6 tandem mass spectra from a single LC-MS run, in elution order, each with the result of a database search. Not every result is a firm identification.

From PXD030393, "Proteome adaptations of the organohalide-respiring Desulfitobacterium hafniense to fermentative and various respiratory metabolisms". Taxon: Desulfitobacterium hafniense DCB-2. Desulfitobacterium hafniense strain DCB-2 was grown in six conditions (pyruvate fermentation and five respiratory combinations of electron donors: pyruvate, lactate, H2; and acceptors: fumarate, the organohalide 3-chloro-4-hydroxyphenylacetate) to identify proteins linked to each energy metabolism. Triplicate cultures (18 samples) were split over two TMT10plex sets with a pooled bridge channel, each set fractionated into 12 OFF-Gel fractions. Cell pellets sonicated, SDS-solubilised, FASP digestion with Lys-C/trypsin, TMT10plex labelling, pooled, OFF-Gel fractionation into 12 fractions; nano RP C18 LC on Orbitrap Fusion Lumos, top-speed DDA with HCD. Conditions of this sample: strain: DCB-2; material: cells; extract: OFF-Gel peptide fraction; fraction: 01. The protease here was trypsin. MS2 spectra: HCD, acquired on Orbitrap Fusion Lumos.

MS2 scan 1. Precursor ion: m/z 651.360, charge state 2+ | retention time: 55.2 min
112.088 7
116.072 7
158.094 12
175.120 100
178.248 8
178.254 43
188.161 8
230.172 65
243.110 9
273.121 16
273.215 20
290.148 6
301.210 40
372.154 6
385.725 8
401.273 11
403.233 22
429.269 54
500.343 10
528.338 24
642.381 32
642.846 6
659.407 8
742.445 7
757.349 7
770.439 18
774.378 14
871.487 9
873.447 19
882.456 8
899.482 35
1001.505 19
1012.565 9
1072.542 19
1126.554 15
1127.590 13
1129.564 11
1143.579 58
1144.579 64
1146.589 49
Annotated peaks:
  175.12 y1 +R
  290.15 y2 +D
  403.23 y3 +I
  774.38 y6 +NQE
  873.45 y7 +V
  1001.51 y8 +Q
  301.21 b1 +(tmt)-A
  429.27 b2 +Q
  528.34 b3 +V
  642.38 b4 +N
  770.44 b5 +Q
  899.48 b6 +E
  1012.57 b7 +I
  1127.59 b8 +D
  158.09 y1-NH3
  273.12 y2-NH3
  757.35 y6-NH3
  882.46 b6-NH3
  273.22 a1
  401.27 a2
  500.34 a3
  742.45 a5
  871.49 a6
  642.85 precursor-NH3++
  243.11 internal NQ
  372.15 internal NQE
  112.09 imm. R-NH3
  230.17 whole tag
Assignment: (tmt)-AQVNQEIDR (confidence 0.99)
Modified residues: a TMT 6/10/11-plex tag on the N-terminus; Intensity explained: 67%; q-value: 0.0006

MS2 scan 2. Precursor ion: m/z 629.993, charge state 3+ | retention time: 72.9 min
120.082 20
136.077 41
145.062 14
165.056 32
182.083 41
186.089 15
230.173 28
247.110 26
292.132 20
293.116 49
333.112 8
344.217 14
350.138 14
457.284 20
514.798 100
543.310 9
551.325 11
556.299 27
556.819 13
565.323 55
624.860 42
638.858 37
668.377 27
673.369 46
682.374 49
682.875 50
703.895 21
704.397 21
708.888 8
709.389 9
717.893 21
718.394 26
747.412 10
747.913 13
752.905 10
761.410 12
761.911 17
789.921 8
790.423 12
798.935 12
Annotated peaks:
  182.08 y1 +Y
  344.22 b2 +(tmt)-GG
  556.30 b4 +PD
  457.28 b5++ +K(tmt)
  514.80 b6++ +D
  565.32 b7++ +T
  638.86 b8++ +F
  682.37 b9++ +S
  717.89 b10++ +A
  761.41 b11++ +S
  789.92 b12++ +G
  292.13 y2-H2O
  293.12 y2-NH3
  350.14 y3-NH3
  673.37 b9-H2O++
  708.89 b10-H2O++
  145.06 internal SG
  186.09 internal GQ
  120.08 imm. F
  136.08 imm. Y
  230.17 whole tag
  682.88 b9++ isotope
  709.39 b10-H2O++ isotope
  718.39 b10++ isotope
  761.91 b11++ isotope
  790.42 b12++ isotope
Assignment: (tmt)-GGPDK(tmt)DTFSASGQY (confidence 0.99)
Modified residues: a TMT 6/10/11-plex tag on the N-terminus and a TMT 6/10/11-plex tag on K5; Intensity explained: 75%; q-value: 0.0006

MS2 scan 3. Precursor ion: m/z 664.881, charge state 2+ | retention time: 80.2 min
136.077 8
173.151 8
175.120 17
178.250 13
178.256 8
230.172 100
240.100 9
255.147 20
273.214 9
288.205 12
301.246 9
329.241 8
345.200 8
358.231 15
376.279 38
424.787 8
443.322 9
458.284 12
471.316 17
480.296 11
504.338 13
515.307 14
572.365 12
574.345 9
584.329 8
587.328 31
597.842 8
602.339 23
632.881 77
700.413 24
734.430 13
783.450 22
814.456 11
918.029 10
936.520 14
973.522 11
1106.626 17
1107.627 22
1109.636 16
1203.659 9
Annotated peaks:
  175.12 y1 +R
  329.24 b1 +(tmt)-V
  458.28 b2 +E
  587.33 b3 +E
  700.41 b4 +L
  255.15 y2-NH3
  936.52 y8-CH4SO
  783.45 b5-CH4SO
  301.25 a1
  632.88 precursor-CH4SO++
  230.17 whole tag
Assignment: (tmt)-VEELM(ox)PLPR (confidence 0.70); (tmt)-VEELMP(ox)LPR (confidence 0.25)
These differ only in where the modification sits.

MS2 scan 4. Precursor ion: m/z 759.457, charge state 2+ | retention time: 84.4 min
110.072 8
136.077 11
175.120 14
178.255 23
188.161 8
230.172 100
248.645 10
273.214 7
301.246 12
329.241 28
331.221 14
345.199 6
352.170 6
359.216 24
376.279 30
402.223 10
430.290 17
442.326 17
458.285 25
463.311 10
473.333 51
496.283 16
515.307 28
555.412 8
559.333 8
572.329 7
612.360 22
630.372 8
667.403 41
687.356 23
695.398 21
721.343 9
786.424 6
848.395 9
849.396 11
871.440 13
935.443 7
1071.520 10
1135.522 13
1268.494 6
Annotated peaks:
  376.28 y1 +K(tmt)
  463.31 y2 +S
  402.22 b2 +(tmt)-GD
  572.33 b4 +AV
  687.36 b5 +D
  786.42 b6 +V
  230.17 whole tag
Assignment: (tmt)-GDAVDVVGISK(tmt) (confidence 0.90)
Modified residues: a TMT 6/10/11-plex tag on the N-terminus and a TMT 6/10/11-plex tag on K11; Intensity explained: 27%; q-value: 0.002

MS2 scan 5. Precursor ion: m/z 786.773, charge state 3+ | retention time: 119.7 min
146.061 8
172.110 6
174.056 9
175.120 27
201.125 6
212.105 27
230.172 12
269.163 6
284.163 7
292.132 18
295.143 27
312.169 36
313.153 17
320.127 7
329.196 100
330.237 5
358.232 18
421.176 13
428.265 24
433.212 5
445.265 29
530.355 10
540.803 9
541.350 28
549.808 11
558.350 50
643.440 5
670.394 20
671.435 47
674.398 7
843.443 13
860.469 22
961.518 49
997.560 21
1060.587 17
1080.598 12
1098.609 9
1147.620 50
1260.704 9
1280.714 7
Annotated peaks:
  175.12 y1 +R
  329.20 y3 +PG
  428.27 y4 +V
  541.35 y5 +L
  670.39 y6 +E
  860.47 y7 +W(kyn)
  961.52 y8 +T
  1060.59 y9 +V
  1147.62 y10 +S
  1260.70 y11 +L
  358.23 b1 +(tmt)-Q
  445.27 b2 +S
  558.35 b3 +L
  671.44 b4 +L
  997.56 b7 +DPN
  1098.61 b8 +T
  312.17 y3-NH3
  843.44 y7-NH3
  1080.60 b8-H2O
  1280.71 b10-H2O
  330.24 a1
  530.36 a3
  643.44 a4
  201.13 internal SL
  212.11 internal PN
  292.13 internal TW(kyn)
  295.14 internal PNT-H2O
  313.15 internal PNT
  320.13 internal W(kyn)E
  421.18 internal TW(kyn)E
  433.21 internal W(kyn)EL
  230.17 whole tag
Assignment: (tmt)-QSLLDPNTLSVTW(kyn)ELVPGR (confidence 0.90)
Modified residues: a TMT 6/10/11-plex tag on the N-terminus and oxidation to kynurenine on W13; Intensity explained: 92%; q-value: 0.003

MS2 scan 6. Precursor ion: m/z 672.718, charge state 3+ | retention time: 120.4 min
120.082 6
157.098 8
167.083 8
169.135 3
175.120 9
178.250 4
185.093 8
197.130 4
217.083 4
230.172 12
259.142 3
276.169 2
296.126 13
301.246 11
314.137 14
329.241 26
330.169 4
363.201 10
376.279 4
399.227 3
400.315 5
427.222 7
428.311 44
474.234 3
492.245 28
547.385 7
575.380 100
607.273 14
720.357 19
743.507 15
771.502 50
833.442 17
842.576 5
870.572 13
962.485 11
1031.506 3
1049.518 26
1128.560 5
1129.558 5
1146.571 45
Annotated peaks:
  175.12 y1 +R
  276.17 y2 +T
  363.20 y3 +S
  492.25 y4 +E
  607.27 y5 +D
  720.36 y6 +L
  833.44 y7 +L
  962.49 y8 +E
  1049.52 y9 +S
  1146.57 y10 +P
  329.24 b1 +(tmt)-V
  428.31 b2 +V
  575.38 b3 +F
  771.50 b5 +PV
  870.57 b6 +V
  259.14 y2-NH3
  474.23 y4-H2O
  1031.51 y9-H2O
  1128.56 y10-H2O
  301.25 a1
  400.32 a2
  547.39 a3
  743.51 a5
  842.58 a6
  157.10 internal PS-CO
  167.08 internal PS-H2O
  169.14 internal PV-CO
  185.09 internal PS
  197.13 internal PV
  217.08 internal SE
  296.13 internal PSE-H2O
  314.14 internal PSE
  330.17 internal SEL
  427.22 internal PSEL
  120.08 imm. F
  230.17 whole tag
  1129.56 y10-H2O isotope
Assignment: (tmt)-VVFPVVPSELLDESTR (confidence 0.99)
Modified residues: a TMT 6/10/11-plex tag on the N-terminus; Intensity explained: 98%; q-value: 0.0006